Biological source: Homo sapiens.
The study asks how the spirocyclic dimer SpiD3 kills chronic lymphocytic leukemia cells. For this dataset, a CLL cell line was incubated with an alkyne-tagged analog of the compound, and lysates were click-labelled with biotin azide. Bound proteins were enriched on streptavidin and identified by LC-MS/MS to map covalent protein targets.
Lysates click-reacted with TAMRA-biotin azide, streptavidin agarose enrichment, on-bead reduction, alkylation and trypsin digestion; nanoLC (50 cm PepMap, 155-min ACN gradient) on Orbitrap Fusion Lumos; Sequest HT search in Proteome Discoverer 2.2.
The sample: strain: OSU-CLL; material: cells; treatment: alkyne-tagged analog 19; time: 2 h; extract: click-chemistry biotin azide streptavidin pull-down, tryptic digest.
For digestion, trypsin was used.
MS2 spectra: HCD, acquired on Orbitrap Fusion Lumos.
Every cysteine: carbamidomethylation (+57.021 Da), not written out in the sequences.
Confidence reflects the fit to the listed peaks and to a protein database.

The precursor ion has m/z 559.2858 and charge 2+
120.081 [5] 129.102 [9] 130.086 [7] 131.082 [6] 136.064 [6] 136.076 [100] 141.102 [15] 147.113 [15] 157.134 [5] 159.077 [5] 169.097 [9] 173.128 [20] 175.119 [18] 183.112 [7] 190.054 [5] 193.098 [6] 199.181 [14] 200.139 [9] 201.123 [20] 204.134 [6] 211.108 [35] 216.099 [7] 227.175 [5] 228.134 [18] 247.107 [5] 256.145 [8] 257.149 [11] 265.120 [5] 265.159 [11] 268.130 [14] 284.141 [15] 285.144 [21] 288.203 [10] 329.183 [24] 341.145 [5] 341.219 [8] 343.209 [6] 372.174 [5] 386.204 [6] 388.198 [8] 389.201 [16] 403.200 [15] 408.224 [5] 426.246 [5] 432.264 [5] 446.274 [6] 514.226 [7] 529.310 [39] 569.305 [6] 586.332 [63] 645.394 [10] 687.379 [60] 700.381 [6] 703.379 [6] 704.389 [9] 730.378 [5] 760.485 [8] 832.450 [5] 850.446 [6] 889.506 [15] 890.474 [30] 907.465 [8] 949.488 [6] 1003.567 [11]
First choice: IN[-17.0265]GYTGPGTVR (0.75)
Ion assignments: 175.119 y1, 529.310 y5, 265.159 y5(2+), 586.332 y6, 687.379 y7, 850.446 y8, 907.465 y9, 211.108 b2, 268.130 b3, 569.305 y6-17, 193.098 b2-18, 514.226 b5-18, 183.112 a2, 131.082 internal TG-28, 159.077 internal TG, 173.128 internal TV-28, 201.123 internal TV, 247.107 internal YT-18, 265.120 internal YT, 136.076 imm. Y